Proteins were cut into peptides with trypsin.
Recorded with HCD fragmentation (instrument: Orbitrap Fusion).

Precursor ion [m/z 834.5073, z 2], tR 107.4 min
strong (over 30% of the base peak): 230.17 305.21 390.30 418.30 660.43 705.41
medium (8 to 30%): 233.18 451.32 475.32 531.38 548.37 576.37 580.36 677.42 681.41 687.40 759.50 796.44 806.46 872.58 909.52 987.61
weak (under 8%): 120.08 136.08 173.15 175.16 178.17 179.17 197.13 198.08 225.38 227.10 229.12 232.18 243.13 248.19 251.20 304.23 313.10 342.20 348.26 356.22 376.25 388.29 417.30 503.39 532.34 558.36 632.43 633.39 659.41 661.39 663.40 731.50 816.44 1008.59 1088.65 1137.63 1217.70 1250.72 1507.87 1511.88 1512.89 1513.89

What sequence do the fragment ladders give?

Precursor record: m/z 834.5073 | charge 2+ | neutral mass 1667.000 Da.

Starting from water plus a proton (19.018), the y series reads from the C-terminus:
y1 451.32: +432.30 = K(+304.21)
y2 580.36: +129.04 = E
y3 681.41: +101.05 = T
y4 796.44: +115.03 = D
y5 909.52: +113.08 = L/I
y6 1008.59: +99.07 = V
y7 1137.63: +129.04 = E
y8 1250.72: +113.09 = L/I
From the last y ion to the whole peptide (MH+): 417.29 = L/I with the terminal +304.21

b ladder from the N-terminus, baseline proton = 1.007:
b1 418.30: +417.29 = L/I with the terminal +304.21
b2 531.38: +113.08 = L/I
b3 660.43: +129.05 = E
b4 759.50: +99.07 = V
b5 872.58: +113.08 = L/I
b6 987.61: +115.03 = D
b7 1088.65: +101.04 = T
b8 1217.70: +129.05 = E
Last b -> MH+ - H2O (whole peptide): 432.30 = K(+304.21)

Matched to [+304.2071]-LLEVLDTEK[+304.2071], 1667.000 Da calc. The mass differences alone cannot distinguish L from I.

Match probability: 0.99
Peaks accounted for:
229.12 → int. EV
243.13 → int. LE
305.21 → whole tag
342.20 → int. LEV
390.30 → a1
418.30 → b1
451.32 → y1
503.39 → a2
531.38 → b2
580.36 → y2
632.43 → a3
660.43 → b3
663.40 → y3-H2O
681.41 → y3
731.50 → a4
759.50 → b4
796.44 → y4
872.58 → b5
909.52 → y5
987.61 → b6
1008.59 → y6
1088.65 → b7
1137.63 → y7
1217.70 → b8
1250.72 → y8